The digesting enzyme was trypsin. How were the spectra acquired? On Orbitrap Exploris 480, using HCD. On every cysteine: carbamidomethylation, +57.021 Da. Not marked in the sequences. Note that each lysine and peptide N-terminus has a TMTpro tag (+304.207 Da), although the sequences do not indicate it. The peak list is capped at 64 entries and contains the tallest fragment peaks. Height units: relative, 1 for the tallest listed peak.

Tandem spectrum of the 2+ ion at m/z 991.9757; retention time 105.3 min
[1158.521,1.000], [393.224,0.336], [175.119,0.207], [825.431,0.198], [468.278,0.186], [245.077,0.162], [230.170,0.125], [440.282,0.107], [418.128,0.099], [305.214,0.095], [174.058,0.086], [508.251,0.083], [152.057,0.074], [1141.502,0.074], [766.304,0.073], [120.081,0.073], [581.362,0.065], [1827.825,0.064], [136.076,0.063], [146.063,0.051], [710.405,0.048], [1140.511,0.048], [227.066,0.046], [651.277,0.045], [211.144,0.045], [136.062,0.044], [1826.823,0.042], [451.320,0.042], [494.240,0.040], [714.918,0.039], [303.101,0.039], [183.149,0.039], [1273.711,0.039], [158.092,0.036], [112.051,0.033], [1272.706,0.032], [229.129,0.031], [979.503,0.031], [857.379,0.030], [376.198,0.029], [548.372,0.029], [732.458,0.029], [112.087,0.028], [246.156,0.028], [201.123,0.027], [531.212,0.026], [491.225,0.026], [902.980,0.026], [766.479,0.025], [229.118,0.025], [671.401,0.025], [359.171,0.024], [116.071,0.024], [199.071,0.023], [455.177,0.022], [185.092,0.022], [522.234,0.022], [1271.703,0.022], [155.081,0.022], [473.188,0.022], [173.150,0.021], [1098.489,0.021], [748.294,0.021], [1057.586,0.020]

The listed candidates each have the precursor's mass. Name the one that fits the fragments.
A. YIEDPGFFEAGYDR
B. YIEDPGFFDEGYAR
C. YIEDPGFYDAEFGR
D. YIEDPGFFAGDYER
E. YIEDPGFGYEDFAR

Option E: YIEDPGFGYEDFAR.

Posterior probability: 99%
Assignments:
y10: 1158.521
y3: 393.224
y1: 175.119
b4: 825.431
b1: 468.278
int ED: 245.077
a1: 440.282
tag ion: 305.214
y4: 508.251
y10-NH3: 1141.502
imm F: 120.081
b2: 581.362
imm Y: 136.076
b3: 710.405
y10-H2O: 1140.511
int ED-H2O: 227.066
int PGFGYE: 651.277
y1-NH3: 158.092
y2-NH3: 229.129
b6: 979.503
y7: 857.379
y3-NH3: 376.198
imm R-NH3: 112.087
y2: 246.156
y4-NH3: 491.225
int PGFG: 359.171
y9-H2O++: 522.234
int PG: 155.081